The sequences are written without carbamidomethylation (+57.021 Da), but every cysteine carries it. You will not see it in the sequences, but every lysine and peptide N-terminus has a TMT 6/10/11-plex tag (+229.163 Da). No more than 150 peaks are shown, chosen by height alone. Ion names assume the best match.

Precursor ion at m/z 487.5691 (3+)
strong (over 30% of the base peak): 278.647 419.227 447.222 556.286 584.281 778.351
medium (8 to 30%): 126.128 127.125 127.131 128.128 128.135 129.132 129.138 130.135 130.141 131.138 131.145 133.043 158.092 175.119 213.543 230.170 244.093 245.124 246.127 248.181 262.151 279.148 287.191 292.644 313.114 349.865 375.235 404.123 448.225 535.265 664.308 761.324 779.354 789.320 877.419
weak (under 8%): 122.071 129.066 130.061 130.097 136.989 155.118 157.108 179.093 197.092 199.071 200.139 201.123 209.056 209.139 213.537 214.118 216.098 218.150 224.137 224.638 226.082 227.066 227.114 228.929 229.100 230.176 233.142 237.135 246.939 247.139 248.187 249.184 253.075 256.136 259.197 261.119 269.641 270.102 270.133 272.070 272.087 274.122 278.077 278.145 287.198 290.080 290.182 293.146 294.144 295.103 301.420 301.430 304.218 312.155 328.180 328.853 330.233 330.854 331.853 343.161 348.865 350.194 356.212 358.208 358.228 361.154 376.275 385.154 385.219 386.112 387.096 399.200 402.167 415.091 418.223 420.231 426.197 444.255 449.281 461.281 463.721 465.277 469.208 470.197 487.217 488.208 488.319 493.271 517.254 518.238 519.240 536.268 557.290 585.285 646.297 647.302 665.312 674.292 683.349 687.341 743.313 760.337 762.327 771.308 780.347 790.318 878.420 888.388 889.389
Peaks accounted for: reporter ion at 126.13; reporter ion at 127.13; reporter ion at 127.13; reporter ion at 128.13; reporter ion at 128.14; reporter ion at 129.13; reporter ion at 129.14; reporter ion at 130.14; reporter ion at 130.14; reporter ion at 131.14; reporter ion at 131.15; imm C(cam) at 133.04; y1-H2O at 157.11; y1-NH3 at 158.09; y1 at 175.12; internal LS at 201.12; internal HV-CO at 209.14; internal VN at 214.12; internal NE-CO at 216.10; internal NE-H2O at 226.08; tag ion at 230.17; internal HV at 237.14; internal NE at 244.09; y2-NH3 at 245.12; internal CL-CO at 246.13; a1 at 259.20; y2 at 262.15; internal EC-H2O at 272.07; internal CL at 274.12; b1 at 287.19; internal EC at 290.08; b3++ at 292.64; y7+++ at 293.15; internal VNE at 343.16; y3-NH3 at 358.21; internal CLS at 361.15; y3 at 375.24; internal NEC-H2O at 386.11; b5++ at 399.20; internal NEC at 404.12; a2 at 419.23; a2 iso1 at 420.23; b2 at 447.22; b2 iso1 at 448.23; b6++ at 463.72; y4-H2O at 517.25; y4-NH3 at 518.24; y4-NH3 iso1 at 519.24; y4 at 535.27; y4 iso1 at 536.27; a3 at 556.29; a3 iso1 at 557.29; b3 at 584.28; b3 iso1 at 585.29; y5-H2O at 646.30; y5-H2O iso1 at 647.30; y5 at 664.31; y5 iso1 at 665.31; b4 at 683.35; y6-H2O at 760.34; y6-NH3 at 761.32; y6-NH3 iso1 at 762.33; y6 at 778.35; y6 iso1 at 779.35; y7 at 877.42; y7 iso1 at 878.42
Sequence: GCHVNECLSR
Estimated confidence: 0.99
Modified residues: only the fixed ones | Monoisotopic mass: 1459.6863 Da | Precursor error: -0.6 ppm | Matched intensity: 69% | Bonds covered: 9 of 9 | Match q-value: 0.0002 | Order taken from the database: none

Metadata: Taxon: Mus musculus. The sample: run type: fraction series; material: hippocampus; time: 12 months of age; extract: RIPA-insoluble fraction (8 M urea, 2% SDS); tmt mix: wild type and N40K transgenic; fraction: 28. Protease used: trypsin. MS instrument: Q Exactive HF | fragmentation: HCD.